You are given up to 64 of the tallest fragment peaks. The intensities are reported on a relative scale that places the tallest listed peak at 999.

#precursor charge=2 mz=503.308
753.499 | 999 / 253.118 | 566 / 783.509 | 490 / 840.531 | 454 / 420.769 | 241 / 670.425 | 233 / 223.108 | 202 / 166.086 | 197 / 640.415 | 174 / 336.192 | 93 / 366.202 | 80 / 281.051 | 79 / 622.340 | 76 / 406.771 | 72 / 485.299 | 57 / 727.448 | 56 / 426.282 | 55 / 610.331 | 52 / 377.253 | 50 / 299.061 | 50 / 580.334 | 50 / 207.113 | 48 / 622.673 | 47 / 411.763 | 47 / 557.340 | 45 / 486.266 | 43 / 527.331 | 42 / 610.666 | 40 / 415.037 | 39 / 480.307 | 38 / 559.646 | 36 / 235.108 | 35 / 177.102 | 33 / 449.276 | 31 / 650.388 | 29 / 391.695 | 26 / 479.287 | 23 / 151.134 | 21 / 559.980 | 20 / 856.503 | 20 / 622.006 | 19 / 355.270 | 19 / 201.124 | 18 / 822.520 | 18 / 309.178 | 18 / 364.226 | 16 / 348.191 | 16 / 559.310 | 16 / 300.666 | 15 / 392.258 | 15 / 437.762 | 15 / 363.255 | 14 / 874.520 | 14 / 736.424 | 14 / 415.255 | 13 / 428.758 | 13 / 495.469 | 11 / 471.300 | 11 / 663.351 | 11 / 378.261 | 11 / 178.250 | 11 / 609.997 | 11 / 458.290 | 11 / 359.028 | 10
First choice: GRIVTLISF
Est. probability: 0.90
Monoisotopic mass: 1004.6019 Da
Measured neutral mass: 1004.601 Da
Fragment ions: y1 at 166.086, internal VT at 201.124, y2-18 at 235.108, y2 at 253.118, y3-18 at 348.191, y3 at 366.202, b7^2+ at 377.253, b8-18^2+ at 411.763, internal TLIS at 415.255, b8^2+ at 420.769, b4 at 426.282, y4 at 479.287, b5 at 527.331, y5 at 580.334, b6 at 640.415, b7 at 753.499, b8-18 at 822.520, b8 at 840.531

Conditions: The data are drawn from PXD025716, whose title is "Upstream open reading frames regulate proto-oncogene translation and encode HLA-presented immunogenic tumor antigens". The sample was prepared from Homo sapiens. Sample conditions: material: CD34-enriched hematopoietic progenitor cells from mobilized blood; clinical group: benign (no hematological malignancy); extract: HLA class I peptides (W6/32 immunoaffinity); method: nano-LC-MS/MS, Orbitrap Fusion Lumos, CID, positive. The peptides were analyzed without enzymatic digestion. Fragmentation | CID.